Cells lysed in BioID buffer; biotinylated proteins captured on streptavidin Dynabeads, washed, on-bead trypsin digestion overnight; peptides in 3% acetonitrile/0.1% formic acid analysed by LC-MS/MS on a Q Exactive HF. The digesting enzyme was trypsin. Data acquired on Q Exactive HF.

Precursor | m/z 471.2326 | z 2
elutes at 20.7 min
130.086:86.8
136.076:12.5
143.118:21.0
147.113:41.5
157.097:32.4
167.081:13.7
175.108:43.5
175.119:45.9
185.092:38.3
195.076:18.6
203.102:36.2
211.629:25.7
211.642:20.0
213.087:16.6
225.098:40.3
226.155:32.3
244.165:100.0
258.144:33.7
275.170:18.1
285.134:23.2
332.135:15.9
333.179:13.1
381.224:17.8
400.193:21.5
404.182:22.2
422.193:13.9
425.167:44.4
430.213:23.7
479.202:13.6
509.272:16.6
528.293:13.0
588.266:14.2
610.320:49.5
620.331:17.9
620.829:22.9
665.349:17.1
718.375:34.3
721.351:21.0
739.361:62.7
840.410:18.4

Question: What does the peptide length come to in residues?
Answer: The peptide is 8 residues long.

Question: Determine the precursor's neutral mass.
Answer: Applying (m/z − 1.00728) × 2 yields 940.451 Da.

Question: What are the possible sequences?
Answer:
- TTETSFQK (prob. 99%)

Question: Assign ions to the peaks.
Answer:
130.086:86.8 y1-17
136.076:12.5 none
143.118:21.0 none
147.113:41.5 y1
157.097:32.4 none
167.081:13.7 none
175.108:43.5 a2
175.119:45.9 none
185.092:38.3 b2-18
195.076:18.6 none
203.102:36.2 b2
211.629:25.7 none
211.642:20.0 none
213.087:16.6 none
225.098:40.3 none
226.155:32.3 none
244.165:100.0 none
258.144:33.7 y2-17
275.170:18.1 y2
285.134:23.2 none
332.135:15.9 none
333.179:13.1 none
381.224:17.8 none
400.193:21.5 none
404.182:22.2 none
422.193:13.9 none
425.167:44.4 none
430.213:23.7 none
479.202:13.6 none
509.272:16.6 y4
528.293:13.0 none
588.266:14.2 none
610.320:49.5 y5
620.331:17.9 none
620.829:22.9 none
665.349:17.1 none
718.375:34.3 none
721.351:21.0 y6-18
739.361:62.7 y6
840.410:18.4 y7